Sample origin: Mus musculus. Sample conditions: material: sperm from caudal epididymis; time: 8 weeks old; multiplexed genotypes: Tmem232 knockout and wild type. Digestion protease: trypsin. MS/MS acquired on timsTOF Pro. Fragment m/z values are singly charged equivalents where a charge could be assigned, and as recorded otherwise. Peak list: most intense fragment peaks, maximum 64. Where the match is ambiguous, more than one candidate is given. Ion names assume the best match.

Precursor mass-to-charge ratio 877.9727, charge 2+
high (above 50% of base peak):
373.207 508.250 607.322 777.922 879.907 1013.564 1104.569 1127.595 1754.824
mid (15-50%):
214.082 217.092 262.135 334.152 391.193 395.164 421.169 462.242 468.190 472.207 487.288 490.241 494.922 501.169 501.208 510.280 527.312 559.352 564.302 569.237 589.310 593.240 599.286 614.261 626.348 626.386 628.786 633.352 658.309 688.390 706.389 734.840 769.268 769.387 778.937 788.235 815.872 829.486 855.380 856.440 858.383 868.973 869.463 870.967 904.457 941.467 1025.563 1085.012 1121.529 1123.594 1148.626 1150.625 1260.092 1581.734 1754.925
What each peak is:
373.207: y3 +PEK
633.352: y5 +FL
1148.626: y10
777.922: y14²⁺
395.164: b4
508.250: b5 +I
607.322: b6 +V
706.389: b7 +V
490.241: b5-H2O
589.310: b6-H2O
688.390: b7-H2O
904.457: b9-H2O
1104.569: b11-H2O
868.973: prec-H2O²⁺
869.463: prec-NH3²⁺
1754.925: prec
Top candidate: EAHGIVVTDVTFLPEK, 0.90
Chemical formula: C80H127N19O25
Precursor mass error: +3.3 ppm
Source protein: Guanine nucleotide-exchange factor SEC12 (Preb, Q9WUQ2)